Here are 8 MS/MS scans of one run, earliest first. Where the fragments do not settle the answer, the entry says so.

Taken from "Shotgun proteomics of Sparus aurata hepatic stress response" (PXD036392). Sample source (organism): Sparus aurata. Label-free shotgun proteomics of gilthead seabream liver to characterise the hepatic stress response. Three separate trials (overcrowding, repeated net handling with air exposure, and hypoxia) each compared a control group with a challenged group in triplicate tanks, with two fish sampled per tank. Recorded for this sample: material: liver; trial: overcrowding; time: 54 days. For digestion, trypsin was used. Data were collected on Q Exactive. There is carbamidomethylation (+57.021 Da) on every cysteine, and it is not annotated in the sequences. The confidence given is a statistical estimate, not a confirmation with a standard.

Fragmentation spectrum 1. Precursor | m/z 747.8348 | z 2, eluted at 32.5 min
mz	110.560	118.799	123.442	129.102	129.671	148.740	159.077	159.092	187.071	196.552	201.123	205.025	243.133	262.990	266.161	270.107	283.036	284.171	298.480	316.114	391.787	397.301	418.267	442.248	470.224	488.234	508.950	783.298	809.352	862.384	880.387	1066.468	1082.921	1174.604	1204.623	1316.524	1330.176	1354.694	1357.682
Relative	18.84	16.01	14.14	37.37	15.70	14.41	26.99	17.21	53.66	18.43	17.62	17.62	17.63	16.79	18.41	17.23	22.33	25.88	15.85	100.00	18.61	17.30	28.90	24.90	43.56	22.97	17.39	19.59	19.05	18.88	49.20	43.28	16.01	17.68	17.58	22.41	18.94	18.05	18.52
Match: DAELWASAHDDHK
How sure: almost certain
Alternative assignments: nothing close
Theoretical neutral mass: 1493.6535 Da
Intensity explained: 43%
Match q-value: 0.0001
Stretches of unproven order: D1-A2, S7-D11, H12-K13
Fragment ions:
129.102: y(1)-H2O
159.077: a(2)
159.092: immonium W
187.071: b(2)
266.161: y(2)-H2O
284.171: y(2)
316.114: b(3)
809.352: y(7)
862.384: y(8)-H2O
880.387: y(8)
1066.468: y(9)

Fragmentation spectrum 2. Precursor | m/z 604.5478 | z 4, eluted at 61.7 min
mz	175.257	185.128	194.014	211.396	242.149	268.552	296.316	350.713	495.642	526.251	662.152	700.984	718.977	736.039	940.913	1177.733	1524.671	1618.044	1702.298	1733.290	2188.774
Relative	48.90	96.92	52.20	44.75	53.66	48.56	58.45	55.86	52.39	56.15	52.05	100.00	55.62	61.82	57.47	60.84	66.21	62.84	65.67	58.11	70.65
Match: LALQSGAHLAFNHREEDYTDK
How sure: about even
Alternative assignments: nothing close
Fragment ions:
185.128: b(2)
526.251: y(4)
1524.671: y(12)

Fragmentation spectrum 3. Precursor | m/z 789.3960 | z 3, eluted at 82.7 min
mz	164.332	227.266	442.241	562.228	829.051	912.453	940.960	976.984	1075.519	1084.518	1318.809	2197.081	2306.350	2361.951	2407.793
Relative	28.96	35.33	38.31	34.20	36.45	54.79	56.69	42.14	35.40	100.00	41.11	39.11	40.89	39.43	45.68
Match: VVSEAGSTAEYLGANRVPDFQR
How sure: about even
Alternative assignments: nothing close
Fragment ions:
912.453: y(16)²⁺
940.960: y(17)²⁺
1075.519: y(20)-H2O²⁺
1084.518: y(20)²⁺

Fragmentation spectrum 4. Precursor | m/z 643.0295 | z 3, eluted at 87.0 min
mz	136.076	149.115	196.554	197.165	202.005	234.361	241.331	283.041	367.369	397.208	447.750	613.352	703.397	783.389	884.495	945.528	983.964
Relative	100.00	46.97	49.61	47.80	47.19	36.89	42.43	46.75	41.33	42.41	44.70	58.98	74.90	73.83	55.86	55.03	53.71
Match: KLEELVGNVELLEEGKK
How sure: about even
Alternative assignments: nothing close
Fragment ions:
613.352: b(5)
703.397: y(6)
945.528: y(8)

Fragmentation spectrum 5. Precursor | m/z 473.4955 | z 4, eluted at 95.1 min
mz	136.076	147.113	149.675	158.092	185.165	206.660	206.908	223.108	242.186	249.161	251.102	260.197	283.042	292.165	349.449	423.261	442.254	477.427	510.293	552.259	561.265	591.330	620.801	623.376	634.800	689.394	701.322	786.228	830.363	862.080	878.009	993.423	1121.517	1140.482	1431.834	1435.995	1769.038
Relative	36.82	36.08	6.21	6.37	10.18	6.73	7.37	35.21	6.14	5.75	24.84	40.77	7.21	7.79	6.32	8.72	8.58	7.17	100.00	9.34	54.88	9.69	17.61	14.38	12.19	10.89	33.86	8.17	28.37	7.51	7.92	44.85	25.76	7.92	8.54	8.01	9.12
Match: KYEGGREVSDFISYLK
How sure: highly likely
Alternative assignments: nothing close
Theoretical neutral mass: 1889.9523 Da
Intensity explained: 60%
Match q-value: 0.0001
Stretches of unproven order: K1-Y2, E3-D10
Fragment ions:
136.076: immonium Y
147.113: y(1)
223.108: internal SY-CO
242.186: y(2)-H2O
251.102: internal SY
260.197: y(2)
292.165: b(2)
423.261: y(3)
510.293: y(4)
552.259: b(10)-H2O²⁺
561.265: b(10)²⁺
623.376: y(5)
634.800: b(11)²⁺
1121.517: b(10)

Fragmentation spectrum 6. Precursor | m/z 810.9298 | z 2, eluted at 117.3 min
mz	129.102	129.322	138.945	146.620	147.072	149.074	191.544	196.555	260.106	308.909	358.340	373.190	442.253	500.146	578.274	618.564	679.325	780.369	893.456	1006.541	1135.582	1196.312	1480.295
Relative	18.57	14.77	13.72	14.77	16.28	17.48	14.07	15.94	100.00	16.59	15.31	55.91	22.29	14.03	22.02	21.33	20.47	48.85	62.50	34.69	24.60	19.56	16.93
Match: MQLLEIITTDQTSK
How sure: almost certain
Alternative assignments: nothing close
Theoretical neutral mass: 1619.8440 Da
Intensity explained: 62%
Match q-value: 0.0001
Stretches of unproven order: M1-Q2, D10-K14
Fragment ions:
129.102: y(1)-H2O
260.106: b(2)
373.190: b(3)
578.274: y(5)
679.325: y(6)
780.369: y(7)
893.456: y(8)
1006.541: y(9)
1135.582: y(10)

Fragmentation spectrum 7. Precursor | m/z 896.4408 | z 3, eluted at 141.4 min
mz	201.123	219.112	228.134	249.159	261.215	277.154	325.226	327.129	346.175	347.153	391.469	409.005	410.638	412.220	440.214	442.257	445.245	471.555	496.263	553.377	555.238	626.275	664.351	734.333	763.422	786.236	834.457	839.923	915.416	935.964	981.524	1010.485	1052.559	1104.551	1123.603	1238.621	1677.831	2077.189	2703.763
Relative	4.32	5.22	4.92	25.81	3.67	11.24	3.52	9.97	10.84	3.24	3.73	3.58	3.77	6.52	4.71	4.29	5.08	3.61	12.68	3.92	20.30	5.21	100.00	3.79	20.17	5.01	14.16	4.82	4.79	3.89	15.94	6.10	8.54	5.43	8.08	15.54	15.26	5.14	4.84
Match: YISVGFDDIPDNIDAAFAVPAPSHR
How sure: highly likely
Alternative assignments: nothing close
Theoretical neutral mass: 2686.3027 Da
Intensity explained: 81%
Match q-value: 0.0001
Stretches of unproven order: Y1-I2, S3-I9, P10-I13, P20-A21, P22-R25
Fragment ions:
201.123: internal IS
219.112: internal AF
228.134: internal NI
249.159: a(2)
277.154: b(2)
327.129: internal PDN
346.175: b(3)-H2O
440.214: internal IPDN
445.245: b(4)-H2O
496.263: y(4)
555.238: internal PDNID
626.275: internal PDNIDA
664.351: y(6)
763.422: y(7)
834.457: y(8)
981.524: y(9)
1010.485: b(9)
1052.559: y(10)
1123.603: y(11)
1238.621: y(12)
1677.831: y(16)

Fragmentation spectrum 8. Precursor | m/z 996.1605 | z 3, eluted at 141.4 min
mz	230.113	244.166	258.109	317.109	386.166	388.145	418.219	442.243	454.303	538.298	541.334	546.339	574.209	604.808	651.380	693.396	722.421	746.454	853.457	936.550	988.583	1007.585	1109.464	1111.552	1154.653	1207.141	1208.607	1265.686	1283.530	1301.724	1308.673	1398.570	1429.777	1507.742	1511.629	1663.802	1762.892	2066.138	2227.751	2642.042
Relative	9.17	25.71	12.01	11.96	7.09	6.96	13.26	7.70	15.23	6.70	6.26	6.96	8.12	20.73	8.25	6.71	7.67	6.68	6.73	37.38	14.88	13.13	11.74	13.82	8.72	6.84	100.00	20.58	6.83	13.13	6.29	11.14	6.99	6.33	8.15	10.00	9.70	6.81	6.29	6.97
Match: RIIYTVIEYNPLLDSSNMTTEDWGR
How sure: highly likely
Alternative assignments: nothing close
Theoretical neutral mass: 2985.4542 Da
Intensity explained: 17%
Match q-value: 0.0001
Stretches of unproven order: R1-Y4, T5-V6, I7-E8, Y9-N10, P11-L12, L13-D14, N17-D22, W23-R25
Fragment ions:
418.219: y(3)
546.339: b(4)
746.454: b(6)
988.583: b(8)
1109.464: y(9)
1265.686: b(10)
1283.530: y(11)
1511.629: y(13)
Probable co-eluting peptide: DSNAGELQVSDGHFVQFFAPANLSPLPK, 3+, precursor 995.83. Ions: y(2) 244.166, b(3) 317.109, b(4) 388.145, y(4) 454.303, y(5) 541.334, b(6) 574.209, y(9) 936.550, y(10) 1007.585, y(11) 1154.653, y(12) 1301.724, y(13) 1429.777